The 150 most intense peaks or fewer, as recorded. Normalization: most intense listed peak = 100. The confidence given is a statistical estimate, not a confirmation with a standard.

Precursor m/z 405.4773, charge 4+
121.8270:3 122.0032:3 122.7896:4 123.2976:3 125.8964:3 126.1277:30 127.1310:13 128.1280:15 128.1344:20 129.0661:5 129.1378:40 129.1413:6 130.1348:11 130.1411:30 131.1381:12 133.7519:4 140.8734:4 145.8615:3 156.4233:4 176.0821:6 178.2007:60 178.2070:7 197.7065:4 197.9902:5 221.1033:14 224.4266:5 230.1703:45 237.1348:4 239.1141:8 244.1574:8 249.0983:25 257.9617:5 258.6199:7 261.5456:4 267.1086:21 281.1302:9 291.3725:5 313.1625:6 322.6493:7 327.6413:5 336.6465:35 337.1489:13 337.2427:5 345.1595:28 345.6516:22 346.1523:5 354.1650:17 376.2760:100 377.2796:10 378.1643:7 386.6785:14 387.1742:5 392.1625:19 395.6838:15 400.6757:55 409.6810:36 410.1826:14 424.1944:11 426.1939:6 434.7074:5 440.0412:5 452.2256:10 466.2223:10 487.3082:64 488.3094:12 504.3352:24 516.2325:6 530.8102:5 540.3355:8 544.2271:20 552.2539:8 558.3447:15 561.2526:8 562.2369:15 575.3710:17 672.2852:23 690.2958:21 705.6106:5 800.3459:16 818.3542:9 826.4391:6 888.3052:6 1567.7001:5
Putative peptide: EHGTHQQLLAQK(tmt)
Confidence in the match: 99%
Mods: a TMT 6/10/11-plex tag on K12 | Calculated mass: 1617.8790 Da | Precursor error: +0.7 ppm | Cleavages seen: 8 of 11 | Measured neutral mass: 1617.880 Da | Residues whose order the peaks leave open: E1-H2, G3-H5
Peaks accounted for: 126.13 -> tag reporter | 127.13 -> tag reporter | 128.13 -> tag reporter | 128.13 -> tag reporter | 129.14 -> tag reporter | 129.14 -> tag reporter | 130.13 -> tag reporter | 130.14 -> tag reporter | 131.14 -> tag reporter | 230.17 -> cleaved tag | 239.11 -> a2 | 244.16 -> y2-NH3 2+ | 249.10 -> b2-H2O | 267.11 -> b2 | 336.65 -> b6-H2O 2+ | 337.15 -> b6-H2O 2+ isotope | 345.65 -> b6 2+ | 346.15 -> b6 2+ isotope | 376.28 -> y1 | 377.28 -> y1 isotope | 400.68 -> b7-H2O 2+ | 409.68 -> b7 2+ | 410.18 -> b7 2+ isotope | 424.19 -> internal GTHQ | 466.22 -> b8 2+ | 487.31 -> y2-NH3 | 488.31 -> y2-NH3 isotope | 504.34 -> y2 | 544.23 -> b5-H2O | 558.34 -> y3-NH3 | 562.24 -> b5 | 575.37 -> y3 | 672.29 -> b6-H2O | 690.30 -> b6 | 800.35 -> b7-H2O | 818.35 -> b7

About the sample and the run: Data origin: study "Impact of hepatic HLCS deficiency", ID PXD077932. The sample was prepared from Mus musculus. Sample details: run type: fraction series; material: liver; genotype: Hlcs floxed; time: 24 h fasted; tmt mix: eGFP-injected control and iCre-injected Hlcs liver knockout; fraction: 20. The peptides come from proteins digested with trypsin. Spectra were acquired by HCD fragmentation; the instrument was Orbitrap Fusion Lumos.